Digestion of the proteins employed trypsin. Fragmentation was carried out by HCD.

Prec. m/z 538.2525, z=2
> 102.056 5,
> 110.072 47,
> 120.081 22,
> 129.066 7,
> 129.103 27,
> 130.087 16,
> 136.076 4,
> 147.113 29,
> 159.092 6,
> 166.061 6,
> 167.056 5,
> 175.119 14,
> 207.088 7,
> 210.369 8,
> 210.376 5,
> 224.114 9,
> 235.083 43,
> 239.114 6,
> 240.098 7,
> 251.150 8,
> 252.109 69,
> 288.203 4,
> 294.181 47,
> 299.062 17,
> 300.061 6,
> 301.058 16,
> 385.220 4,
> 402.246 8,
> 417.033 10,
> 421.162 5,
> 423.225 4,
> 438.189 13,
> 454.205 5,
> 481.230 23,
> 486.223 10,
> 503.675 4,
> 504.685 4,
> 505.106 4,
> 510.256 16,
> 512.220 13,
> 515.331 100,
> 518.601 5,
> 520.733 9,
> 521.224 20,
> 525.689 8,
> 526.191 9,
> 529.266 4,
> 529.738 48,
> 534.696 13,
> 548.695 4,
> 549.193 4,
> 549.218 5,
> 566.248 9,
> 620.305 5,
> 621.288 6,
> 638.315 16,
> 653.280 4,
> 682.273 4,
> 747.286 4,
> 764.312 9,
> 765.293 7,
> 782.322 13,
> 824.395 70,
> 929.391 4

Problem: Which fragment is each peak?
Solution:
147.113 y1
294.181 y2
423.225 y3
510.256 y4
638.315 y5
824.395 y6
481.230 y7(2+)
252.109 b2
438.189 b3
566.248 b4
653.280 b5
782.322 b6
929.391 b7
129.103 y1-H2O
130.087 y1-NH3
620.305 y5-H2O
621.288 y5-NH3
235.083 b2-NH3
421.162 b3-NH3
549.218 b4-NH3
764.312 b6-H2O
765.293 b6-NH3
224.114 a2
529.738 precursor-NH3(2+)
102.056 E immonium
110.072 H immonium
120.081 F immonium
159.092 W immonium

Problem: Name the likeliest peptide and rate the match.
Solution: NHWQSEFK - near certain, 99%

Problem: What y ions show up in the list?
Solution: y1, y2, y3, y4, y5, y6 and y7.

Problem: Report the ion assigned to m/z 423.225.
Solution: m/z 423.225 is assigned as y3, that is, the last 3 residues (EFK), charge 1+.

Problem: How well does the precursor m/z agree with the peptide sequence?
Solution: The error is +2.0 ppm relative to the theoretical m/z of 538.2514.

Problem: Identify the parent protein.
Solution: MORC family CW-type zinc finger protein 4 (MORC4, Q8TE76), residues 801 to 808.